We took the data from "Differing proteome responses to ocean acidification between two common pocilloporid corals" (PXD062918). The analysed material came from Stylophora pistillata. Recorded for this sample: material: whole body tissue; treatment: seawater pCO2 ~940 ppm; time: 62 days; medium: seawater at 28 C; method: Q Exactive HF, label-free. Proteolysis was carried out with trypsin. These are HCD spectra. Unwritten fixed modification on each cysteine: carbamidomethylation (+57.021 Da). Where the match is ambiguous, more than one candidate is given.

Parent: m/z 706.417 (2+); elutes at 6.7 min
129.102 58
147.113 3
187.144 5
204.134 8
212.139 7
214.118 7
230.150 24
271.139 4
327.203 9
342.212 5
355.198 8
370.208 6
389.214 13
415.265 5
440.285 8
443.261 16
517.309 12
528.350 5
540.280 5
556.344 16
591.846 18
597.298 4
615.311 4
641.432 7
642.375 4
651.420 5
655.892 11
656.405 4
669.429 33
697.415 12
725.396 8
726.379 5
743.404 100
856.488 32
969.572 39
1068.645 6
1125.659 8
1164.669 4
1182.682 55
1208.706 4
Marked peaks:
147.113 → y1 +K
204.134 → y2 +G
389.214 → y4 +GQ
517.309 → y5 +K
743.404 → y7 +PE
856.488 → y8 +L
969.572 → y9 +L
1068.645 → y10 +V
1125.659 → y11 +G
1182.682 → y12 +G
591.846 → y12^2+
655.892 → y13^2+ +K
230.150 → b2 +TK
443.261 → b5 +GGV
556.344 → b6 +L
669.429 → b7 +L
1208.706 → b12
129.102 → y1-H2O
725.396 → y7-H2O
726.379 → y7-NH3
1164.669 → y12-H2O
212.139 → b2-H2O
651.420 → b7-H2O
415.265 → a5
528.350 → a6
641.432 → a7
697.415 → precursor-H2O^2+
214.118 → int. GGV
327.203 → int. GGVL
342.212 → int. KGGV
355.198 → int. PEK
540.280 → int. PEKGQ
597.298 → int. PEKGQG
Peptide call: TKGGVLLPEKGQGK, 99%
Calculated monoisotopic mass: 1410.8195 Da | Bonds covered: 11 of 13 | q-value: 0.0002 | From protein: 10 kDa heat shock protein, mitochondrial (hspe1, A0A2B4SPS6) | Protein positions: 25-38 | Organism: Stylophora pistillata | Order taken from the database: P8-E9, G11-Q12